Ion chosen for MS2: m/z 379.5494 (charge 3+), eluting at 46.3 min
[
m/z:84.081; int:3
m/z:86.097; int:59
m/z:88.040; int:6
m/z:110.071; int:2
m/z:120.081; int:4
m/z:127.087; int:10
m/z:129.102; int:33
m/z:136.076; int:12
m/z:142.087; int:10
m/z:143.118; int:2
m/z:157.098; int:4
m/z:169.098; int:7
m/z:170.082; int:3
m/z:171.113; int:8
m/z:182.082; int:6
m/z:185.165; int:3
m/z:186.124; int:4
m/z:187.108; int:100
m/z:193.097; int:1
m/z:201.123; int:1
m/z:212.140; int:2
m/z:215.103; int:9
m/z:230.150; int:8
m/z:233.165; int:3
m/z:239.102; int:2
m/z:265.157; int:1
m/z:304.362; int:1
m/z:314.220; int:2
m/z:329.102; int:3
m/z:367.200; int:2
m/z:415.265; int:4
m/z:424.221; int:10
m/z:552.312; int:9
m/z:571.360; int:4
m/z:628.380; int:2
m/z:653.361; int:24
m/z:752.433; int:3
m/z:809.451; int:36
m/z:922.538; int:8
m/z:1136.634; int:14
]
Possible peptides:
- DVIGVTKGKGY (very strong, 99%)
Modified residues: none | Molecular formula: C51H85N13O16 | Theoretical neutral mass: 1135.6237 Da | Mass error: +2.3 ppm | Cleavages seen: 9 of 10 | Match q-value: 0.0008 | Source protein: Large ribosomal subunit protein uL3 (RPL3, P39023) | Residues: 218-228 | Protein's organism: Homo sapiens | Observed mass: 1135.626 Da | Residues the ladder does not order: D1-V2
Peak annotations:
[
m/z:84.081; int:3; id:imm. K-NH3
m/z:86.097; int:59; id:imm. L/I
m/z:88.040; int:6; id:a1
m/z:110.071; int:2; id:unassigned
m/z:120.081; int:4; id:unassigned
m/z:127.087; int:10; id:unassigned
m/z:129.102; int:33; id:GV-CO internal
m/z:136.076; int:12; id:imm. Y
m/z:142.087; int:10; id:unassigned
m/z:143.118; int:2; id:IG-CO internal
m/z:157.098; int:4; id:GV internal
m/z:169.098; int:7; id:unassigned
m/z:170.082; int:3; id:unassigned
m/z:171.113; int:8; id:IG internal
m/z:182.082; int:6; id:y1
m/z:185.165; int:3; id:unassigned
m/z:186.124; int:4; id:KG internal
m/z:187.108; int:100; id:a2
m/z:193.097; int:1; id:unassigned
m/z:201.123; int:1; id:VT internal
m/z:212.140; int:2; id:TK-H2O internal
m/z:215.103; int:9; id:b2
m/z:230.150; int:8; id:TK internal
m/z:233.165; int:3; id:unassigned
m/z:239.102; int:2; id:y2
m/z:265.157; int:1; id:unassigned
m/z:304.362; int:1; id:unassigned
m/z:314.220; int:2; id:KGK internal
m/z:329.102; int:3; id:unassigned
m/z:367.200; int:2; id:y3
m/z:415.265; int:4; id:TKGK internal
m/z:424.221; int:10; id:y4
m/z:552.312; int:9; id:y5
m/z:571.360; int:4; id:unassigned
m/z:628.380; int:2; id:unassigned
m/z:653.361; int:24; id:y6
m/z:752.433; int:3; id:y7
m/z:809.451; int:36; id:y8
m/z:922.538; int:8; id:y9
m/z:1136.634; int:14; id:parent
]

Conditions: Origin (species): Homo sapiens. Recorded for this sample: extract: MHC class I immunoprecipitated peptides. The peptides were measured without protease digestion. MS used: orbitrap.